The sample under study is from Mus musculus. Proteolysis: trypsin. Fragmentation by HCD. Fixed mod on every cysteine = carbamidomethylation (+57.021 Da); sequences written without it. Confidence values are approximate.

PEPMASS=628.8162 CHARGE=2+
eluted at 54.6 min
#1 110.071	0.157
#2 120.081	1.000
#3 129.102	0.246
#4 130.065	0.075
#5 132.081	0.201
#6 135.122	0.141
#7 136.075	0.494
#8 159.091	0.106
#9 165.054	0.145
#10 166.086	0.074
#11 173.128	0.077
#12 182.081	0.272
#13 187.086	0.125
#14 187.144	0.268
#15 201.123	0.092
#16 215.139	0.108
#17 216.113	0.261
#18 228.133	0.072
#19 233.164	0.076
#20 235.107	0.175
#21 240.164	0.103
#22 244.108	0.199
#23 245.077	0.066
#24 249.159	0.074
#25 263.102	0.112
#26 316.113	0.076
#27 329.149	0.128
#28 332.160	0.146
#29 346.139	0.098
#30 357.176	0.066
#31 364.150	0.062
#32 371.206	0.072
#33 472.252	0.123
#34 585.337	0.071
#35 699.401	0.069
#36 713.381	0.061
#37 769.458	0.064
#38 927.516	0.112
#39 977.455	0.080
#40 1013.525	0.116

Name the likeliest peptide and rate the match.
GWDEALLTMSK[+6.0201] (prob. 0.99)

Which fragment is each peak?
135.122 [y1-H2O], 159.091 [imm(W)], 216.113 [a2], 240.164 [y2], 244.108 [b2], 371.206 [y3], 472.252 [y4], 585.337 [y5], 769.458 [y7], 1013.525 [y9]

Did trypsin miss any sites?
No missed sites.